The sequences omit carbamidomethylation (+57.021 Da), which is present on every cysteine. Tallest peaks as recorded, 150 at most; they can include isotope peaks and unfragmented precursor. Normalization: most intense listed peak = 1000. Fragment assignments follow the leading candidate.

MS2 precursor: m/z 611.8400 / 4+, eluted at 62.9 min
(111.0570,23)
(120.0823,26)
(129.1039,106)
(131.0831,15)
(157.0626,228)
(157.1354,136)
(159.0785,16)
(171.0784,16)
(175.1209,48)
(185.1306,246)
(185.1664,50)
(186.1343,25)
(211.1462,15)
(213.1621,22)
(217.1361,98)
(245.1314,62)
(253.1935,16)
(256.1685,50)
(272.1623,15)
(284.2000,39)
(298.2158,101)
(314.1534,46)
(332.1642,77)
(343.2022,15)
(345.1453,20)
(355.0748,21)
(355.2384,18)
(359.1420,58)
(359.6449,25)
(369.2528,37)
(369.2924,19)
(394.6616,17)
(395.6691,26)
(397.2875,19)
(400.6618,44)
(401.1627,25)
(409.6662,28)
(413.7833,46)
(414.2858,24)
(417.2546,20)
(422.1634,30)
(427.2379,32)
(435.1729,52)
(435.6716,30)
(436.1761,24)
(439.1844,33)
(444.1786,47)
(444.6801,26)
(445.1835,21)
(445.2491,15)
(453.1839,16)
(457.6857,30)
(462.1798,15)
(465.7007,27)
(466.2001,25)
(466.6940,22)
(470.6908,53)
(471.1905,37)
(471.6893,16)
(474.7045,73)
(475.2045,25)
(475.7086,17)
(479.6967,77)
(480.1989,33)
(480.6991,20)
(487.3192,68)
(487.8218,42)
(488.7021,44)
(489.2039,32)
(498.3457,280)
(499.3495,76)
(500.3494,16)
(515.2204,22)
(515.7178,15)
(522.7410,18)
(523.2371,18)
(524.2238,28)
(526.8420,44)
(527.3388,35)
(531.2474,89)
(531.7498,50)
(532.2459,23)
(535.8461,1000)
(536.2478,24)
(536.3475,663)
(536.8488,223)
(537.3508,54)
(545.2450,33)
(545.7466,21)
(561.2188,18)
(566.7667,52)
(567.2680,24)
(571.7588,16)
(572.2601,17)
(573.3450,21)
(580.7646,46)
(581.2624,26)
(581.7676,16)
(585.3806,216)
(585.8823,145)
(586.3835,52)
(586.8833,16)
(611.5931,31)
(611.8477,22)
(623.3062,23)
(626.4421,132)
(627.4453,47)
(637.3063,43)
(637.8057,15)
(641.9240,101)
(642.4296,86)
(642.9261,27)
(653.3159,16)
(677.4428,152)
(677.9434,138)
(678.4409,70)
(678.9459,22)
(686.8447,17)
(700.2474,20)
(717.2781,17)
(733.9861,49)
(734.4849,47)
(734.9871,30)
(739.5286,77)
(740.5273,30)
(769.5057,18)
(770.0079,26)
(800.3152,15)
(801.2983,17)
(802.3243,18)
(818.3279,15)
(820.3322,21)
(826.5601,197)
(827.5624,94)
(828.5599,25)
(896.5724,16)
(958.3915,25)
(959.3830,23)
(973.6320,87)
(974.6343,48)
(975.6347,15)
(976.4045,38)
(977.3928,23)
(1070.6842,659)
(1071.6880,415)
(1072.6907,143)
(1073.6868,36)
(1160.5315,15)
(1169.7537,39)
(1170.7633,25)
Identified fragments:
535.8461 → y9²⁺
536.3475 → y9²⁺ isotope
1070.6842 → y9
1071.6880 → y9 isotope
498.3457 → y4
185.1306 → AL internal
536.8488 → y9²⁺ 2nd isotope
585.3806 → y10²⁺
826.5601 → y7
677.4428 → y12²⁺
585.8823 → y10²⁺ isotope
1072.6907 → y9 2nd isotope
677.9434 → y12²⁺ isotope
157.1354 → AL-CO internal
626.4421 → y5
298.2158 → LAL internal
641.9240 → y11²⁺
217.1361 → PF-CO internal
827.5624 → y7 isotope
973.6320 → y8
642.4296 → y11²⁺ isotope
332.1642 → PFS internal
739.5286 → y6
499.3495 → y4 isotope
678.4409 → y12²⁺ 2nd isotope
487.3192 → y8²⁺
245.1314 → PF internal
537.3508 → y9²⁺ 3rd isotope
586.3835 → y10²⁺ 2nd isotope
185.1664 → LV-CO internal
256.1685 → ALA internal
733.9861 → y13²⁺
974.6343 → y8 isotope
175.1209 → y1
734.4849 → y13²⁺ isotope
627.4453 → y5 isotope
314.1534 → PFS-H2O internal
413.7833 → y7²⁺
526.8420 → y9-H2O²⁺
487.8218 → y8²⁺ isotope
284.2000 → ALV internal
1169.7537 → y10
369.2528 → ALAL internal
1073.6868 → y9 3rd isotope
527.3388 → y9-H2O²⁺ isotope
740.5273 → y6 isotope
734.9871 → y13²⁺ 2nd isotope
642.9261 → y11²⁺ 2nd isotope
120.0823 → immonium F
770.0079 → y14²⁺ isotope
828.5599 → y7 2nd isotope
1170.7633 → y10 isotope
186.1343 → AL internal isotope
414.2858 → y7²⁺ isotope
213.1621 → LV internal
678.9459 → y12²⁺ 3rd isotope
611.8477 → p⁴⁺
573.3450 → PFSIK internal
397.2875 → LALV internal
769.5057 → y14²⁺
802.3243 → b6-H2O
159.0785 → SA internal
500.3494 → y4 2nd isotope
586.8833 → y10²⁺ 3rd isotope
272.1623 → SAL internal
343.2022 → SALA internal
445.2491 → PFSI internal
211.1462 → PL internal
975.6347 → y8 2nd isotope
131.0831 → SA-CO internal
Best hit: (ac)-CIKDCTSALALVPFSIKPLLR
ID confidence: very likely
Not ruled out: -
Elemental formula: C110H186N28O30S2 | Monoisotopic mass: 2443.3331 Da | Precursor error: -0.9 ppm | Backbone bonds with an ion: 12 of 20 | Protein match: Mitochondrial import receptor subunit TOM34 (TOMM34, Q15785) | Residues: 70-90 | Neutral mass: 2443.331 Da | Order not fixed by the main ion series: C1-S7, P18-L20

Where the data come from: Sample origin: Homo sapiens. These are HCD spectra.